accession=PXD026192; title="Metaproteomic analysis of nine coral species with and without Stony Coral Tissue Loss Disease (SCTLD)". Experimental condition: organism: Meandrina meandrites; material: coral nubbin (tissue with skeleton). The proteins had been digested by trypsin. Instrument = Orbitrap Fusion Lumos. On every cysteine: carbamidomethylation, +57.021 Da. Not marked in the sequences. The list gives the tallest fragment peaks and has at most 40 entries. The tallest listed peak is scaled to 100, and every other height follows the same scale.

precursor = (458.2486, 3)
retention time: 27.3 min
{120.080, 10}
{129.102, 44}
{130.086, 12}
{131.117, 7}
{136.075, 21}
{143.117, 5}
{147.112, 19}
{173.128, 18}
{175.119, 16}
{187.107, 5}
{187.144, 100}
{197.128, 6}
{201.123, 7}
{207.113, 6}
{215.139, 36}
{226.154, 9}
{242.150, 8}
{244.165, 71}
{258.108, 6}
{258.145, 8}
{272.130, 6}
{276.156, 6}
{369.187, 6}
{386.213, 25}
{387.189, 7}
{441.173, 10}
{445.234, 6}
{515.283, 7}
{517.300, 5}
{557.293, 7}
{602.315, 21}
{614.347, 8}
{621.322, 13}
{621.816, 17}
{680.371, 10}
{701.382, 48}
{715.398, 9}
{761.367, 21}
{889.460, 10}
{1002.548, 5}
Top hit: IQELKDEIEQK
Certainty: 98%
Runners-up: none in contention
Mods: none
Theoretical neutral mass: 1371.7246 Da
Mass error: -0.4 ppm
Matched intensity: 28%
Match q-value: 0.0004
Order not shown by the fragments: I1-Q2, D6-E7, I8-Q10
Interpreted peaks: y1-H2O = 129.102; y6 = 761.367; y1 = 147.112; y10-NH3^2 = 621.816; y10-H2O^2 = 621.322; y1-NH3 = 130.086; y7 = 889.460; y2-NH3 = 258.145; b2 = 242.150; y9-H2O^2 = 557.293; y3-NH3 = 387.189; y7^2 = 445.234; y4 = 517.300; y8 = 1002.548